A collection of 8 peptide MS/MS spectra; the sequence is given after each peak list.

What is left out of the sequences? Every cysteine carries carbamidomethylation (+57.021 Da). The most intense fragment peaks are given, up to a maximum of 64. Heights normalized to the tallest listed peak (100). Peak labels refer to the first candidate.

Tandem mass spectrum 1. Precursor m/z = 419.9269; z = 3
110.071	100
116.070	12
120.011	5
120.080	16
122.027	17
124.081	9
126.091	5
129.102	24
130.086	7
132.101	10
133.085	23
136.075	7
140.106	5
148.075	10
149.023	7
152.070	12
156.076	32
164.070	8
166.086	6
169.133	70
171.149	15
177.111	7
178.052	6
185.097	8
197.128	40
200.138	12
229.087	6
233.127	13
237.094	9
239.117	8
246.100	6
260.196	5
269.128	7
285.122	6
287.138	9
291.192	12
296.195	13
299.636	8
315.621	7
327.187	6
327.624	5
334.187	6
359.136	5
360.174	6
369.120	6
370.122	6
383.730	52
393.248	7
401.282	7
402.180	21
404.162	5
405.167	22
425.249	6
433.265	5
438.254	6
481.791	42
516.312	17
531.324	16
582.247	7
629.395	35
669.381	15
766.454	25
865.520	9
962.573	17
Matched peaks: 132.101 = y1 +I | 401.282 = y3 +RI | 516.312 = y4 +D | 629.395 = y5 +L | 766.454 = y6 +H | 383.730 = y6++ | 865.520 = y7 +V | 433.265 = y7++ | 962.573 = y8 +P | 481.791 = y8++ | 531.324 = y9++ +V | 197.128 = b2 +PV | 296.195 = b3 +V | 393.248 = b4 +P | 169.133 = a2 | 334.187 = int(PVH) | 110.071 = imm H
Top candidate: PVVPVHLDRII, secure, 99%
Species: Homo sapiens | Residues the ladder does not order: P1-V2, R9-I10

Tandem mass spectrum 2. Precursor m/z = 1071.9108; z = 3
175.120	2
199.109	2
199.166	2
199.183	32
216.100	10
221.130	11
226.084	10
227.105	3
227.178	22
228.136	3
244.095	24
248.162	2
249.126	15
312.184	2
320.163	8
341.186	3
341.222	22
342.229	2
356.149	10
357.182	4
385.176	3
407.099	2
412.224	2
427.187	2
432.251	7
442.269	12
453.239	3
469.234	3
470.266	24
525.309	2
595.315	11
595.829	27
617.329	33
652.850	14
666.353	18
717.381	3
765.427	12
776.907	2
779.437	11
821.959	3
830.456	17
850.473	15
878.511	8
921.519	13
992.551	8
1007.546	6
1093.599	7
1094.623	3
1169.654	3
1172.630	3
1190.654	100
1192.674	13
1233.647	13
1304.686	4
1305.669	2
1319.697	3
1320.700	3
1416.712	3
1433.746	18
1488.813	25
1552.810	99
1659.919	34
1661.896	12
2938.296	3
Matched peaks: 432.251 = y4 | 595.315 = y5 +Y | 666.353 = y6 +A | 779.437 = y7 +I | 850.473 = y8 +A | 921.519 = y9 +A | 992.551 = y10 +A | 1093.599 = y11 +T | 1190.654 = y12 +P | 595.829 = y12++ | 1319.697 = y13 +E | 1433.746 = y14 +N | 717.381 = y14++ | 1659.919 = y16 +II | 830.456 = y16++ | 216.100 = b2 +[Carbamyl]-AT | 1172.630 = y12-H2O | 1416.712 = y14-NH3 | 244.095 = int(DAG) | 341.186 = int(PTAA) | 341.222 = int(IIN) | 357.182 = int(INE) | 412.224 = int(PTAAA) | 470.266 = int(IINE) | 525.309 = int(PTAAAI) | 1320.700 = y13 13C
Top candidate: [Carbamyl]-ATKDAGTITGLNVLRIINEPTAAAIAYGLDK, probable, 90%
Species: Homo sapiens | Residues the ladder does not order: A1-T2, K3-R15, G28-K31

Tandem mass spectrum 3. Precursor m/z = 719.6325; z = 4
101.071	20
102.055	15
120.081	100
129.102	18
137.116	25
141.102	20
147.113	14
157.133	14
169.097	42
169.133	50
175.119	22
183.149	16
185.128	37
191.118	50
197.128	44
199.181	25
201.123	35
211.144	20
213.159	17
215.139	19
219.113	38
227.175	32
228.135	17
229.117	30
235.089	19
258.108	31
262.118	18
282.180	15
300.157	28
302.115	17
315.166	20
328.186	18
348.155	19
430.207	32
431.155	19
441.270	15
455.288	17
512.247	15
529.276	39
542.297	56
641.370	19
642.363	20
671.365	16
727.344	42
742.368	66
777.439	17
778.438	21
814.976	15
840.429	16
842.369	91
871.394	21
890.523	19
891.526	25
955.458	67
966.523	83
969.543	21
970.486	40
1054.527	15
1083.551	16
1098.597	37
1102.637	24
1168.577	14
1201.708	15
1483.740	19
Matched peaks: 147.113 = y1 +K | 727.344 = y8 | 842.369 = y9 +N[Deamidated] | 955.458 = y10 +I | 1054.527 = y11 +V | 1168.577 = y12 +N | 1483.740 = y15 +PAF | 840.429 = y17++ +PV | 185.128 = b2 +IA | 300.157 = b3 +D | 742.368 = b8 | 970.486 = b10 +EV | 1083.551 = b11 +I | 129.102 = y1-H2O | 157.133 = a2 | 328.186 = int(VIN[Deamidated]) | 430.207 = int(PAFN) | 455.288 = int(EVIL) | 529.276 = int(PAFNV) | 642.363 = int(PAFNVI) | 102.055 = imm E | 120.081 = imm F
Top candidate: IADLAGNSEVILPVPAFNVIN[Deamidated]GGSHAGNK, probable, 90%
Species: Homo sapiens | Residues the ladder does not order: I1-A2, L4-S8, E9-V10, P13-V14, P15-F17, G22-N28

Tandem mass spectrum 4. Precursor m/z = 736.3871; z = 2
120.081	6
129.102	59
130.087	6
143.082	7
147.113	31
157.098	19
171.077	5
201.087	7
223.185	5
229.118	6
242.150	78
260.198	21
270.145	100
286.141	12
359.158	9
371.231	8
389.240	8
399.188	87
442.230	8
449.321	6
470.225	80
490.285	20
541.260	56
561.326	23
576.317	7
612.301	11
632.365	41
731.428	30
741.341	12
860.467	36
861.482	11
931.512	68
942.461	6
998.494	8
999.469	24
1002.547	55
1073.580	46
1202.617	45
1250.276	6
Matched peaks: 147.113 = y1 +K | 260.198 = y2 +I | 389.240 = y3 +E | 490.285 = y4 +T | 561.326 = y5 +A | 632.365 = y6 +A | 731.428 = y7 +V | 860.467 = y8 +E | 931.512 = y9 +A | 1002.547 = y10 +A | 1073.580 = y11 +A | 1202.617 = y12 +E | 171.077 = b2 +[Acetyl]-AG | 270.145 = b3 +V | 399.188 = b4 +E | 470.225 = b5 +A | 541.260 = b6 +A | 612.301 = b7 +A | 741.341 = b8 +E | 129.102 = y1-H2O | 130.087 = y1-NH3 | 371.231 = y3-H2O | 143.082 = a2 | 242.150 = a3 | 442.230 = a5 | 157.098 = int(GV) | 201.087 = int(EA) | 229.118 = int(VE) | 286.141 = int(GVE)
Top candidate: [Acetyl]-AGVEAAAEVAATEIK, secure, 99%
Species: Homo sapiens | Residues the ladder does not order: A1-G2

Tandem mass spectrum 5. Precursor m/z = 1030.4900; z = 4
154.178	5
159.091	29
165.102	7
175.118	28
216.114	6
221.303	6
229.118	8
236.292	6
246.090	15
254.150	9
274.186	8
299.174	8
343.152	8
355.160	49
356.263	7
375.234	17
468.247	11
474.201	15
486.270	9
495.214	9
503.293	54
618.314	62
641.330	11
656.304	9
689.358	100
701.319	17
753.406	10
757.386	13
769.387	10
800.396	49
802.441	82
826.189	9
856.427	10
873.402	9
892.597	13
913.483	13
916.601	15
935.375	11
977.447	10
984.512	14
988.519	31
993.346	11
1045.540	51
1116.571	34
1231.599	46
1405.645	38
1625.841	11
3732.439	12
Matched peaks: 175.118 = y1 +R | 274.186 = y2 +V | 375.234 = y3 +T | 503.293 = y4 +Q | 618.314 = y5 +D | 689.358 = y6 +A | 802.441 = y7 +L | 988.519 = y8 +W | 1045.540 = y9 +G | 1116.571 = y10 +A | 1231.599 = y11 +D | 486.270 = y4-NH3 | 355.160 = int(PEQ) | 468.247 = int(PEQL) | 159.091 = imm W
Top candidate: [Acetyl]-CLQNSAIIATPEQLQAAYEDGFHQCDAGWLADQTVR, probable, 90%
Species: Homo sapiens | Residues the ladder does not order: C1-C25

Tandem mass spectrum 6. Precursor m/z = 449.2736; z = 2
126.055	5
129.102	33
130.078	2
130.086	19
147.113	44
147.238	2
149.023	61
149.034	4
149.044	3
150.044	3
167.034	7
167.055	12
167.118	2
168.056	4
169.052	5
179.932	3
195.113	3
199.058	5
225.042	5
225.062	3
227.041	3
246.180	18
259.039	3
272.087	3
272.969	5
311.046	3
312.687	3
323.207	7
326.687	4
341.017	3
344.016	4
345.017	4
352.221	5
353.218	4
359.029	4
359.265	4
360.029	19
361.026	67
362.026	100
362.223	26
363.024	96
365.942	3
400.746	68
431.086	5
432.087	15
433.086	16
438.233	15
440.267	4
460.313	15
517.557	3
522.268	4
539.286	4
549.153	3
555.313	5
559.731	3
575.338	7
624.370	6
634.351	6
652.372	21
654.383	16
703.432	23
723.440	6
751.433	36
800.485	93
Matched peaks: 147.113 = y1 +K | 246.180 = y2 +V | 359.265 = y3 +I | 460.313 = y4 +T | 575.338 = y5 +D | 703.432 = y6 +K | 352.221 = y6++ | 800.485 = y7 +P | 400.746 = y7++ | 195.113 = b2 +PP | 323.207 = b3 +K | 438.233 = b4 +D | 539.286 = b5 +T | 652.372 = b6 +I | 326.687 = b6++ | 751.433 = b7 +V | 129.102 = y1-H2O | 130.086 = y1-NH3 | 634.351 = b6-H2O | 167.118 = a2 | 624.370 = a6 | 723.440 = a7 | 440.267 = precursor-H2O++ | 555.313 = int(PKDTI) | 654.383 = int(PKDTIV)
Top candidate: PPKDTIVK, secure, 99%
Species: Homo sapiens | Residues the ladder does not order: none

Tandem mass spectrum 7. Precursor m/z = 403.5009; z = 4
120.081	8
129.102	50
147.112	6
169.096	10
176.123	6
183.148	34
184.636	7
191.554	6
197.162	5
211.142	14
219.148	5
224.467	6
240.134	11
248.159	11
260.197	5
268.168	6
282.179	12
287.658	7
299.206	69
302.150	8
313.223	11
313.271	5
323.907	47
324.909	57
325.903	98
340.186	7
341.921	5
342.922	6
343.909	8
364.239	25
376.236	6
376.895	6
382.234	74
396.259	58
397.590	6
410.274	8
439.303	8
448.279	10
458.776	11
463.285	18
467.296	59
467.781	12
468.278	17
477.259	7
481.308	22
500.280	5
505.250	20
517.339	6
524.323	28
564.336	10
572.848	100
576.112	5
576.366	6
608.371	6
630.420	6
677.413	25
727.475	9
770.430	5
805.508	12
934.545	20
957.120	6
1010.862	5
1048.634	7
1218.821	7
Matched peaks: 147.112 = y1 +K | 248.159 = y2 +T | 463.285 = y4 +SK | 576.366 = y5 +I | 677.413 = y6 +T | 805.508 = y7 +K | 934.545 = y8 +E | 524.323 = y9++ +I | 572.848 = y10++ +P | 382.234 = y10+++ | 608.371 = y11++ +A | 299.206 = b3 +KGL | 396.259 = b4 +P | 467.296 = b5 +A | 467.781 = b9++ | 129.102 = y1-H2O | 564.336 = y10-NH3++ | 169.096 = b2-NH3 | 282.179 = b3-NH3 | 458.776 = b9-H2O++ | 439.303 = a5 | 183.148 = int(LP-CO) | 211.142 = int(LP) | 340.186 = int(PIE) | 468.278 = int(PIEK)
Top candidate: KGLPAPIEKTISKTK, secure, 99%
Species: Homo sapiens | Residues the ladder does not order: K1-L3, S12-K13

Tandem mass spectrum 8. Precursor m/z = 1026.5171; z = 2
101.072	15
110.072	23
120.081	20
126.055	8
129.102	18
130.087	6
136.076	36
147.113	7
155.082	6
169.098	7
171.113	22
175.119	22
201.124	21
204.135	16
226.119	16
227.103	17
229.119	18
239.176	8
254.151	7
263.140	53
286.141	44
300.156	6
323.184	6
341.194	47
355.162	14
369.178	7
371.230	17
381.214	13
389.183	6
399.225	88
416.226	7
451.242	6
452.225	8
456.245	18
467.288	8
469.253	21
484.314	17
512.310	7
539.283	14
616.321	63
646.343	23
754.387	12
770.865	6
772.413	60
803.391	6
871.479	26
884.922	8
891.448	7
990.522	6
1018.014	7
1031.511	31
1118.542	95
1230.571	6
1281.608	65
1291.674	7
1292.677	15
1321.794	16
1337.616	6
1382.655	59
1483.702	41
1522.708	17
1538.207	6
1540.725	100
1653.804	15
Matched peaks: 147.113 = y1 +K | 204.135 = y2 +G | 341.194 = y3 +H | 469.253 = y4 +Q | 616.321 = y5 +F | 772.413 = y7 +GV | 871.479 = y8 +V | 1031.511 = y9 +C | 1118.542 = y10 +S | 1281.608 = y11 +Y | 1382.655 = y12 +T | 1483.702 = y13 +T | 1540.725 = y14 +G | 770.865 = y14++ | 1653.804 = y15 +L | 884.922 = y16++ +D | 171.113 = b2 +IG | 399.225 = b4 +ID | 512.310 = b5 +L | 129.102 = y1-H2O | 130.087 = y1-NH3 | 323.184 = y3-H2O | 451.242 = y4-H2O | 452.225 = y4-NH3 | 1522.708 = y14-H2O | 381.214 = b4-H2O | 371.230 = a4 | 484.314 = a5 | 201.124 = int(ID-CO) | 229.119 = int(ID) | 286.141 = int(GID) | 101.072 = imm Q | 110.072 = imm H | 120.081 = imm F | 136.076 = imm Y
Top candidate: IGIDLGTTYSCVGVFQHGK, secure, 99%
Residues the ladder does not order: I1-G2, G13-V14

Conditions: Sample from Homo sapiens. Fragmented by HCD.